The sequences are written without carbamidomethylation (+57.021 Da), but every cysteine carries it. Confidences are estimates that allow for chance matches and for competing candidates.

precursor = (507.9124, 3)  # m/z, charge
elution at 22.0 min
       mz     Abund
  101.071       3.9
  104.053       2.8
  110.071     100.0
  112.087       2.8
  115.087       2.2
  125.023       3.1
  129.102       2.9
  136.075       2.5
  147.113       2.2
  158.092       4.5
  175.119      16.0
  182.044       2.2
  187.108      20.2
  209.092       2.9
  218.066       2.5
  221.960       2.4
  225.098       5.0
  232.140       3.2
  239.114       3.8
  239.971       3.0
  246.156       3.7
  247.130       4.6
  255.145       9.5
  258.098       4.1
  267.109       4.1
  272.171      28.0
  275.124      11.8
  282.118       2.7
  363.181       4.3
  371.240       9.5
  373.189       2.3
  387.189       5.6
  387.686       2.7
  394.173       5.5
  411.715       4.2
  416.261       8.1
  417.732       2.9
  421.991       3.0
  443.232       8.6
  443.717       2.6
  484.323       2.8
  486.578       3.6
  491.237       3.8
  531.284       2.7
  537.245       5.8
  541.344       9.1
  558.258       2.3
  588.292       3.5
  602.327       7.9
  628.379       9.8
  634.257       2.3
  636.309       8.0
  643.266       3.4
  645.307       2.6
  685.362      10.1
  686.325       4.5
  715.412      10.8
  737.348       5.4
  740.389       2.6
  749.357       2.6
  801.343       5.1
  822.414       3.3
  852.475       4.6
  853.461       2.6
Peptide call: HEQAAVHM(ox)ADGLAR
Certainty: confident
Lower-ranked matches: -
Mods: oxidation on M8
Elemental formula: C62H100N22O21S
Calculated monoisotopic mass: 1520.7154 Da
Error: -0.0 ppm
Intensity explained: 47%
Bond coverage: 9 of 13
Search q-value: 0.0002
Neutral mass: 1520.715 Da
Order not fixed by the main ion series: H1-E2, Q3-A5, G11-L12
Explained peaks:
y1+	175.119
y2+	246.156
y4+	416.261
y5+	531.284
y6+	602.327
y7+	749.357
y8++	443.717
b2+	267.109
b5+	537.245
b6+	636.309
b7++	387.189
y1-NH3+	158.092
y7-CH4SO+	685.362
y8-CH4SO++	411.715
a2+	239.114
p-CH4SO+++	486.578
imm. Q	101.071
imm. M	104.053
imm. H	110.071
imm. R-NH3	112.087

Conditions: The proteins were cleaved with trypsin. Spectra were recorded on Q Exactive HF using HCD fragmentation.